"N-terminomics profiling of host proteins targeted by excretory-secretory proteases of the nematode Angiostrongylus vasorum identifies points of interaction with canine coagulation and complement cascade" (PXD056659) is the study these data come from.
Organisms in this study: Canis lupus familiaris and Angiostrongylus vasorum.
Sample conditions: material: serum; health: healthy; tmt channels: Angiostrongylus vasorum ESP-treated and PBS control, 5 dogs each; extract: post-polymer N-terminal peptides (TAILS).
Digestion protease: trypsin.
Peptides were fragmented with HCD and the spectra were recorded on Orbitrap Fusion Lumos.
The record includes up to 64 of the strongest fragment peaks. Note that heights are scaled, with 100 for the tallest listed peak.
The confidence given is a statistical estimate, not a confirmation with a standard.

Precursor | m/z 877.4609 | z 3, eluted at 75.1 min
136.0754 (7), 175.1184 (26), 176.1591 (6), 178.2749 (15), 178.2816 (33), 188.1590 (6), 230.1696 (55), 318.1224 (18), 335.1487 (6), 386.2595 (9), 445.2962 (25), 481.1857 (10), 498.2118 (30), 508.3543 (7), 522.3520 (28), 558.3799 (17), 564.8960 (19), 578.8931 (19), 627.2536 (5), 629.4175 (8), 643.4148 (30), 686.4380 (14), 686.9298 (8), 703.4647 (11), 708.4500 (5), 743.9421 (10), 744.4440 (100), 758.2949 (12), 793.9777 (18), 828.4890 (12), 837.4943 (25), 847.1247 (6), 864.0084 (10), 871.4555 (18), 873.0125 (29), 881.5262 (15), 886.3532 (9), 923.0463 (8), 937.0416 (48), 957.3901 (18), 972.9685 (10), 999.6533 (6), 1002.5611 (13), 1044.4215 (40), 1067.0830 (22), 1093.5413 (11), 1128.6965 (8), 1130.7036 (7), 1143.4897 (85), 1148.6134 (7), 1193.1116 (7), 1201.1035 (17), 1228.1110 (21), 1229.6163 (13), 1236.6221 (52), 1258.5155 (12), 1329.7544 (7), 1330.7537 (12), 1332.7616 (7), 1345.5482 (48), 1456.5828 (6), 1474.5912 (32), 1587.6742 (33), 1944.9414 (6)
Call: SK[+229.1629]IQK[+229.1629]LESDVSAQMEYC[+57.0215]R - likely, 80%; else K[+229.1629]SIQK[+229.1629]LESDVSAQMEYC[+57.0215]R - long shot, 15%
The peaks leave doubt about the order of one residue pair.
Fragment assignments (first sequence):
744.4440,b9^2
1143.4897,y9
230.1696,cleaved tag
1345.5482,y11
937.0416,b13^2
1044.4215,y8
1587.6742,y13
1474.5912,y12
643.4148,b7^2
498.2118,y3
873.0125,b12^2
522.3520,b5^2
175.1184,y1
837.4943,b11^2
445.2962,b2
1067.0830,b15^2
578.8931,b6^2
793.9777,b10^2
871.4555,prec-18^3
957.3901,y7
318.1224,y2-17
558.3799,b3
686.4380,b4
1002.5611,b14^2
828.4890,b11-18^2
1258.5155,y10
758.2949,y5
1093.5413,y16^2
481.1857,y3-17
972.9685,y14^2
864.0084,b12-18^2
886.3532,y6
686.9298,b8^2
136.0754,immonium Y
1148.6134,b16^2
335.1487,y2
1456.5828,y12-18
1944.9414,y14
627.2536,y4